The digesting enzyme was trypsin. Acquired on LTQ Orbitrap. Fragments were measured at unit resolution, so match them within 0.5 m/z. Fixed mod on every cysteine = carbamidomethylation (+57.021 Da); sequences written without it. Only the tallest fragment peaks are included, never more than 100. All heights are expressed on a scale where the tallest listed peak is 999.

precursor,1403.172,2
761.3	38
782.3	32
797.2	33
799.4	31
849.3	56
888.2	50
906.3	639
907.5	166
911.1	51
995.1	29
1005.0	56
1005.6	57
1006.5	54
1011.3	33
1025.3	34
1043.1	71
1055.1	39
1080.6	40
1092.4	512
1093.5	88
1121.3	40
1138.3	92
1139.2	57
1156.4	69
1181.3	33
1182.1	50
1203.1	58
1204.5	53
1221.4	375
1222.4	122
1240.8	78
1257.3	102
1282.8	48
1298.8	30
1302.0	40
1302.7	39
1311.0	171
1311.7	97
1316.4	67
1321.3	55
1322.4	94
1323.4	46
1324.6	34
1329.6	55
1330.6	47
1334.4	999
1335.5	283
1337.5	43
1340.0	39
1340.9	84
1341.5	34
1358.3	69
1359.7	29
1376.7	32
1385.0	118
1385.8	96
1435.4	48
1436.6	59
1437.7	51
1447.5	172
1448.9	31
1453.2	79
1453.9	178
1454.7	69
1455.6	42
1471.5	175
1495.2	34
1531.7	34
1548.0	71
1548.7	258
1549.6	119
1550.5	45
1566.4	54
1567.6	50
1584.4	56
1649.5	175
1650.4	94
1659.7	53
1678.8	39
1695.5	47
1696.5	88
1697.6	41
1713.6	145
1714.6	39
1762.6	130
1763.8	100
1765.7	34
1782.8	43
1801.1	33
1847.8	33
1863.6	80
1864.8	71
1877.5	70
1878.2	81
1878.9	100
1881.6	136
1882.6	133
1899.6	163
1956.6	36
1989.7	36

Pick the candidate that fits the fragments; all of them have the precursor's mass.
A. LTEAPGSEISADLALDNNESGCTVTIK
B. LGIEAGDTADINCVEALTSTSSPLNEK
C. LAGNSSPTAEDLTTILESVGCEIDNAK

Best fit: C
Matching the b and y ions to the spectrum gives 6 for A, 3 for B and 26 for C.

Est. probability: 0.99
Peak identities:
782.3 b9-NH3
849.3 y7
888.2 y8-H2O
906.3 y8
907.5 y8 iso1
911.1 b10-NH3
1025.3 b11-H2O
1043.1 b11
1092.4 y10
1093.5 y10 iso1
1138.3 b12-H2O or y21(2+)
1156.4 b12
1221.4 y11
1222.4 y11 iso1
1257.3 b13
1311.0 y25(2+)
1316.4 y12-H2O
1334.4 y12
1335.5 y12 iso1
1341.5 b14-NH3
1358.3 b14
1447.5 y13
1471.5 b15
1548.7 y14
1549.6 y14 iso1
1649.5 y15
1650.4 y15 iso1
1696.5 b17-NH3
1697.6 b17-NH3 iso1
1713.6 b17
1714.6 b17 iso1
1762.6 y16
1763.8 y16 iso1
1782.8 b18-H2O
1881.6 b19-H2O
1882.6 b19-H2O iso1
1899.6 b19
1989.7 y18-NH3